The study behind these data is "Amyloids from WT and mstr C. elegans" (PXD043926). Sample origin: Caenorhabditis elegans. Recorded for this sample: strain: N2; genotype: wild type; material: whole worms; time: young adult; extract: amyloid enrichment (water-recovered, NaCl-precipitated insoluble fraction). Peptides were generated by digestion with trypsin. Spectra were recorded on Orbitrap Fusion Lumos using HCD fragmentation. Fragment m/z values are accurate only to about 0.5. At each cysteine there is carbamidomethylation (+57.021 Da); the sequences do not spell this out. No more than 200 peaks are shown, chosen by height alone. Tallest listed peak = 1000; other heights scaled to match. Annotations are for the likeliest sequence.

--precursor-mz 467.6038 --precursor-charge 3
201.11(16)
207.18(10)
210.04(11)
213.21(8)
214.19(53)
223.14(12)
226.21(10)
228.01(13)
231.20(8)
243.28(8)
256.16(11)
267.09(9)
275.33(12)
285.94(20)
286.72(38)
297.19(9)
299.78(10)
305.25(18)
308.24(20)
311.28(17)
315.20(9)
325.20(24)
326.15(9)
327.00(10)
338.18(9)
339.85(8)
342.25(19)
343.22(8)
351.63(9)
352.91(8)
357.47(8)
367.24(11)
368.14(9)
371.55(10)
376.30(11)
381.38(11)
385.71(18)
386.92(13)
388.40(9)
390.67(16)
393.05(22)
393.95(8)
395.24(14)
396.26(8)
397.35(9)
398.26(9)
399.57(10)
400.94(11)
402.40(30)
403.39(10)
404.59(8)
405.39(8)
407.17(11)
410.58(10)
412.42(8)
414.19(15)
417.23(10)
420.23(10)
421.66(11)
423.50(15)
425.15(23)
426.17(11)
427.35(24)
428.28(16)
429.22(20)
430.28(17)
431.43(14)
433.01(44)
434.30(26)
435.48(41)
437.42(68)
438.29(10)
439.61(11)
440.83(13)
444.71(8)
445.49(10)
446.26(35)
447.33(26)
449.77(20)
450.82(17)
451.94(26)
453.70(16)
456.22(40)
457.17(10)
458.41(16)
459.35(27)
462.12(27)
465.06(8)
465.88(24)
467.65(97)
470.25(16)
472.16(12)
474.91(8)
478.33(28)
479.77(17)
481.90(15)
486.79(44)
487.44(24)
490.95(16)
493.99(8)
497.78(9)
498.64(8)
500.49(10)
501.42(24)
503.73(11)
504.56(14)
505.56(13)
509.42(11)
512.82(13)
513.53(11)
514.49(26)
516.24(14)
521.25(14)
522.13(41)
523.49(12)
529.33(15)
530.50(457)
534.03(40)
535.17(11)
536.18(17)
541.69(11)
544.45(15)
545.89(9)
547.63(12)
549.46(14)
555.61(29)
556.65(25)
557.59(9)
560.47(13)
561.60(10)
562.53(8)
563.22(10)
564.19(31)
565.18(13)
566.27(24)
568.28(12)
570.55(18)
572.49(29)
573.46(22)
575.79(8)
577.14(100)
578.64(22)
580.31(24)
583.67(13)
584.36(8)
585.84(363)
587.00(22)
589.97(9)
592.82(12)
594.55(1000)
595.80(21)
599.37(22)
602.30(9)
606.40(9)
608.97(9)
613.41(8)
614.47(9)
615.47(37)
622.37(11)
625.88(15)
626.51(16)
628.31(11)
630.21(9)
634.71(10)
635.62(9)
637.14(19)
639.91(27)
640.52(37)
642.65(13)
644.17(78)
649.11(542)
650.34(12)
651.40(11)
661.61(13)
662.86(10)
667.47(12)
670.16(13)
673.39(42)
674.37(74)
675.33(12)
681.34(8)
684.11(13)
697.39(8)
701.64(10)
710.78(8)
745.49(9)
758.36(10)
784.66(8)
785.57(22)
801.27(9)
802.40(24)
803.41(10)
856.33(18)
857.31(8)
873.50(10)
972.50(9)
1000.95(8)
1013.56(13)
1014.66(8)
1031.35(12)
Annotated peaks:
214.19 b2+
429.22 b4+
437.42 y7++
459.35 y3+
486.79 y8++
530.50 y9++
572.49 y4+
585.84 y10-NH3++ or y10-H2O++
594.55 y10++
599.37 b6+
802.40 y6+
803.41 y6+ 13C
Best hit: NVQSVATELKRR (confident, 99%)
PTMs: none
Calculated mass: 1399.7896 Da
Precursor mass error: +0.0 ppm
Bonds covered: 7 of 11
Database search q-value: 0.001
Precursor neutral mass: 1399.790 Da
Stretches of unproven order: N1-V2, T7-E8, K10-R12